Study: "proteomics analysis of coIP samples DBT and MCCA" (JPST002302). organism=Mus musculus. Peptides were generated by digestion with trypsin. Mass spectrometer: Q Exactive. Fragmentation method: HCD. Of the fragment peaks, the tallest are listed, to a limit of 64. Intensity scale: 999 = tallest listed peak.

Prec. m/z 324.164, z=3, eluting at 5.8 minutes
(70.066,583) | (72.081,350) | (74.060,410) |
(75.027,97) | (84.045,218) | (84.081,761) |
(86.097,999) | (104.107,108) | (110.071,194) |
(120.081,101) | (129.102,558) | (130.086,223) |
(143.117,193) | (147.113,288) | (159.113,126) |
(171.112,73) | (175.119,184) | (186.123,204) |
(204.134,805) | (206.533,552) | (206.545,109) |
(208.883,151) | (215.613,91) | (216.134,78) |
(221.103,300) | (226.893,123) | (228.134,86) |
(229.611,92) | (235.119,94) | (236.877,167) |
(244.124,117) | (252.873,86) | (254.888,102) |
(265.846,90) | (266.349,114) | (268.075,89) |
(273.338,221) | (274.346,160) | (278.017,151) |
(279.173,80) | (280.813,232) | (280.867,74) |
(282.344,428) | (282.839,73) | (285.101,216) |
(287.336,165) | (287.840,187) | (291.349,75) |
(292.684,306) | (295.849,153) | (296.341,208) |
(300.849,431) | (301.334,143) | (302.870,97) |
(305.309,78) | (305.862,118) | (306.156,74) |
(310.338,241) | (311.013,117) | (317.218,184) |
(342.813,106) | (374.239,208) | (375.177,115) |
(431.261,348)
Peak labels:
147.113,y1
74.060,y1++
204.134,y2
317.218,y3
159.113,y3++
374.239,y4
431.261,y5
216.134,y5++
285.101,b2
129.102,y1-H2O
130.086,y1-NH3
186.123,y2-H2O
221.103,b2-CH4SO
375.177,b8-H2O++
228.134,internal-GGL
70.066,imm P
84.081,imm K-NH3
86.097,imm L/I
110.071,imm H
Top candidate: M[+15.9949]HPGTGGLGK
How sure: 99%
PTMs: oxidation on M1
Calculated mass: 969.4702 Da
Intensity explained: 48%
Bond coverage: 6 of 9
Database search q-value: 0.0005
Protein match: Coiled-coil domain-containing protein 141 (Ccdc141, E9Q8Q6)
Stretches of unproven order: M1-H2, P3-T5